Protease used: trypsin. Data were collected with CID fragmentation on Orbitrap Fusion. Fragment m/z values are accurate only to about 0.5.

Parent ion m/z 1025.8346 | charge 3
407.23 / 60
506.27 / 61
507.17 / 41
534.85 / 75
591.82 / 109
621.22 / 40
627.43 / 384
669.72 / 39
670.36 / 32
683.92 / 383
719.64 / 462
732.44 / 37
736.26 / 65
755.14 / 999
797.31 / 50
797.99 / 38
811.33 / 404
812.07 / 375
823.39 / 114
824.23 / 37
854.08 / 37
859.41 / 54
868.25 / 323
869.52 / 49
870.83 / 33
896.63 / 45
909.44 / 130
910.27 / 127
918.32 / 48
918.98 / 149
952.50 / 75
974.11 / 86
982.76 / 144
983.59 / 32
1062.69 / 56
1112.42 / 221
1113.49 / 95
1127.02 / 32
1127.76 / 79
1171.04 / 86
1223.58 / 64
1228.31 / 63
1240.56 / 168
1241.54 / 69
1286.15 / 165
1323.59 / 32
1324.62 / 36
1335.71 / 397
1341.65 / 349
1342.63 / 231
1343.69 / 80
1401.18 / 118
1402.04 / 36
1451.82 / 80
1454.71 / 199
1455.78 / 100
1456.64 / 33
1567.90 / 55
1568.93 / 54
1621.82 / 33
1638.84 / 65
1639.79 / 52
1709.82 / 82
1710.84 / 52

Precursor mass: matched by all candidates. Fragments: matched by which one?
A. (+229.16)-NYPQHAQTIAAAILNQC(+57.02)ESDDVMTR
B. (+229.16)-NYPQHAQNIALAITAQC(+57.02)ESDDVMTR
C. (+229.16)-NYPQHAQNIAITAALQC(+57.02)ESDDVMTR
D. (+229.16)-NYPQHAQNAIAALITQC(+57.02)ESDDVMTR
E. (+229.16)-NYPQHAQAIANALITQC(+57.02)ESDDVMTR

D. Looking at matched b and y ions, we get 18 for A, 21 for B, 21 for C, 31 for D and 28 for E.

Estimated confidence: 0.99
Peak annotations:
407.23 y(3)
506.27 y(4)
534.85 b(7)(2+)
591.82 b(8)(2+)
627.43 b(9)(2+)
683.92 b(10)(2+)
719.64 b(11)(2+)
732.44 b(4)
736.26 y(6)
755.14 b(12)(2+)
811.33 b(13)(2+)
823.39 y(7)
824.23 y(7) iso1
868.25 b(14)(2+)
869.52 b(5)
909.44 b(15)-18(2+)
918.98 b(15)(2+)
952.50 y(8)
982.76 b(16)(2+)
1062.69 b(17)(2+)
1112.42 y(9)
1113.49 y(9) iso1
1171.04 b(19)(2+)
1223.58 y(10)-17
1240.56 y(10)
1241.54 y(10) iso1
1323.59 y(11)-18
1324.62 y(11)-17
1341.65 y(11)
1342.63 y(11) iso1
1454.71 y(12)
1455.78 y(12) iso1
1567.90 y(13)
1568.93 y(13) iso1
1638.84 y(14)
1639.79 y(14) iso1
1709.82 y(15)
1710.84 y(15) iso1